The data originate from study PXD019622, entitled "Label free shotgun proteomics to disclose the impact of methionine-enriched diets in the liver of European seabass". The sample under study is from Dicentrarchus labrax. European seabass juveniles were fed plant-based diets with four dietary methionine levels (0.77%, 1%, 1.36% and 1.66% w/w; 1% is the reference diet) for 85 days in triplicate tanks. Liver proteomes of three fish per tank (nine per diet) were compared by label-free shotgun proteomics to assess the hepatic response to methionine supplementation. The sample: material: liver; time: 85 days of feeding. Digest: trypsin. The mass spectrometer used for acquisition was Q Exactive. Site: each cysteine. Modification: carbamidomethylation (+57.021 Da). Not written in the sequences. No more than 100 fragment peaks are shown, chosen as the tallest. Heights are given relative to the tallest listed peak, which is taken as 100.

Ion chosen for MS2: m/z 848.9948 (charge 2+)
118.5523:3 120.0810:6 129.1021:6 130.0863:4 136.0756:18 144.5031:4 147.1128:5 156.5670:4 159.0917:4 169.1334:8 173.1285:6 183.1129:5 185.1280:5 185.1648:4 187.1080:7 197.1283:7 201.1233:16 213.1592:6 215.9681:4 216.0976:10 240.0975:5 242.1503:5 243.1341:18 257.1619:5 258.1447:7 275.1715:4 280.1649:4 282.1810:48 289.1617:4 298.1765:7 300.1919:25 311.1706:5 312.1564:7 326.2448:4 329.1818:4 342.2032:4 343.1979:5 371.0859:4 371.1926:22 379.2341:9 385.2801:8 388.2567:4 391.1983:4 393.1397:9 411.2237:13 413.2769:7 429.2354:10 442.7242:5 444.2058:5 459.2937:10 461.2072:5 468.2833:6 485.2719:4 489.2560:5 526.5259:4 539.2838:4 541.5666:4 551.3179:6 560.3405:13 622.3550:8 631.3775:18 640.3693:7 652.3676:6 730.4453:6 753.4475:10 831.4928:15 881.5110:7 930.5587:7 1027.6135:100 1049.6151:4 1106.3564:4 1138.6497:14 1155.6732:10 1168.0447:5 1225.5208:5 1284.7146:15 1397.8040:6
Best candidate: LSVLEQPVTVATAIQK, 99%
Calculated mass: 1695.9771 Da | Mass error: -1.2 ppm | Backbone bonds with an ion: 14 of 15 | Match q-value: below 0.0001 | From protein: NIF3-like protein 1 (nif3l1, A0A8C4DXX1)
Assignments: 129.1021: y1-H2O; 130.0863: y1-NH3; 147.1128: y1; 169.1334: int(PV-CO); 173.1285: a2; 183.1129: b2-H2O; 185.1280: int(AI); 185.1648: int(VL-CO); 187.1080: int(SV); 197.1283: int(PV); 201.1233: b2; 213.1592: int(VL); 242.1503: int(IQ); 243.1341: int(LE); 257.1619: y2-H2O; 258.1447: y2-NH3; 275.1715: y2; 280.1649: int(PVT-H2O); 282.1810: b3-H2O; 298.1765: int(PVT); 300.1919: b3; 342.2032: int(VLE); 343.1979: int(VATA); 371.1926: int(LEQ); 385.2801: a4; 388.2567: y3; 413.2769: b4; 429.2354: int(SVLE); 459.2937: y4; 468.2833: int(PVTVA); 560.3405: y5; 631.3775: y6; 652.3676: b6-H2O; 730.4453: y7; 831.4928: y8; 930.5587: y9; 1027.6135: y10; 1138.6497: y11-NH3; 1155.6732: y11; 1284.7146: y12; 1397.8040: y13